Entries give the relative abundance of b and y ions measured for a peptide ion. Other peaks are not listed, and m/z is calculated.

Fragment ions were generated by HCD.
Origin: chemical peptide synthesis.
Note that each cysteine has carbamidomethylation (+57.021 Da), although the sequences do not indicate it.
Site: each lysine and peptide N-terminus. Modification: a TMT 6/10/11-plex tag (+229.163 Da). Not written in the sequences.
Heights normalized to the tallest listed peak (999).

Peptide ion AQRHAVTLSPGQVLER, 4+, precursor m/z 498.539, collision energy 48
175.119 999 y1
265.159 40 b5^3+
293.187 80 b3^2+
301.207 160 b1
304.162 200 y2
361.717 240 b4^2+
397.235 549 b5^2+
417.246 450 y3
429.266 60 b2
446.769 360 b6^2+
497.293 500 b7^2+
516.314 380 y4
553.835 140 b8^2+
585.367 100 b3
597.351 50 b9^2+
606.346 60 b15^3+
644.373 110 y5
701.394 290 y6
793.463 50 b5
798.447 80 y7
993.579 40 b7

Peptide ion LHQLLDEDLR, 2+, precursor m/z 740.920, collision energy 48
175.119 490 y1
288.203 999 y2
343.254 310 b1
403.230 40 y3
480.313 230 b2
532.273 70 y4
608.372 130 b3
647.299 20 y5
721.456 20 b4
760.384 10 y6
873.468 20 y7
1001.526 10 y8

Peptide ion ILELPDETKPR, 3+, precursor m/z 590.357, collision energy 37
175.119 100 y1
272.172 200 y2
315.218 30 y3^2+
343.254 340 b1
365.742 260 y4^2+
430.264 999 y5^2+
456.338 250 b2
487.777 30 y6^2+
536.303 270 y7^2+
585.381 819 b3
592.845 240 y8^2+
629.430 30 y3
657.367 70 y9^2+
698.465 430 b4
713.909 240 y10^2+
730.477 60 y4
749.450 120 b9^2+
797.976 70 b10^2+
859.520 90 y5
910.545 280 b6
974.547 60 y6
1039.587 40 b7
1071.600 360 y7
1140.635 20 b8
1184.684 60 y8
1313.726 40 y9
1426.810 30 y10

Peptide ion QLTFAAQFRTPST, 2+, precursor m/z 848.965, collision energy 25
304.150 460 y3
358.229 999 b1
405.198 190 y4
471.313 689 b2
572.361 529 b3
646.869 500 b9^2+
697.393 759 b10^2+
719.429 380 b4
790.466 709 b5
836.426 280 y7
861.503 360 b6
907.463 350 y8
978.500 260 y9
989.562 300 b7
1125.569 250 y10
1136.630 150 b8
1226.616 519 y11
1339.700 360 y12

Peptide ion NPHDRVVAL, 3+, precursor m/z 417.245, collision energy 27
132.102 300 y1
203.139 130 y2
289.666 30 b3^2+
344.213 150 b1
347.180 40 b4^2+
405.235 20 y7^2+
425.230 140 b5^2+
441.266 70 b2
453.761 40 y8^2+
474.764 220 b6^2+
524.298 729 b7^2+
557.377 40 y5
559.817 999 b8^2+
672.404 210 y6
693.352 20 b4
809.463 30 y7

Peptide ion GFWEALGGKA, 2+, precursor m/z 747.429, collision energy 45
287.192 999 b1
434.260 919 b2
447.313 140 y2
504.334 210 y3
561.356 480 y4
620.339 470 b3
674.440 250 y5
745.477 160 y6
749.382 969 b4
820.419 420 b5
874.520 80 y7
933.503 90 b6
990.525 50 b7
1047.546 30 b8
1060.599 30 y8

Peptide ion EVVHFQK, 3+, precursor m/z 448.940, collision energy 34
252.671 20 y2^2+
326.205 60 y3^2+
347.708 569 b4^2+
359.213 140 b1
376.276 470 y1
394.734 170 y4^2+
421.242 60 b5^2+
444.269 10 y5^2+
458.281 509 b2
485.271 40 b6^2+
493.803 10 y6^2+
504.334 539 y2
557.350 999 b3
651.403 390 y3
694.409 120 b4
788.462 30 y4
841.477 10 b5

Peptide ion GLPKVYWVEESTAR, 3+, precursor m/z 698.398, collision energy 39
175.119 919 y1
246.156 130 y2
287.192 689 b1
347.204 90 y3
400.276 939 b2
427.797 609 b4^2+
434.236 569 y4
477.331 689 b5^2+
497.328 30 b3
558.863 999 b6^2+
563.278 430 y5
651.902 789 b7^2+
692.321 240 y6
701.437 509 b8^2+
765.958 390 b9^2+
791.389 290 y7
798.933 30 y11^2+
830.479 250 b10^2+
847.459 589 y12^2+
854.586 30 b4
873.995 120 b11^2+
904.001 60 y13^2+
924.519 50 b12^2+
953.655 40 b5
960.038 90 b13^2+
977.469 280 y8
1116.718 30 b6
1140.532 260 y9
1239.600 100 y10

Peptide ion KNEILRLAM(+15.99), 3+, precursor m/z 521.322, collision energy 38
166.053 120 y1
237.090 50 y2
294.218 70 b1^2+
351.239 50 b2^2+
415.760 270 b3^2+
472.302 999 b4^2+
528.845 170 b5^2+
606.895 30 b6^2+
619.360 10 y5
732.444 10 y6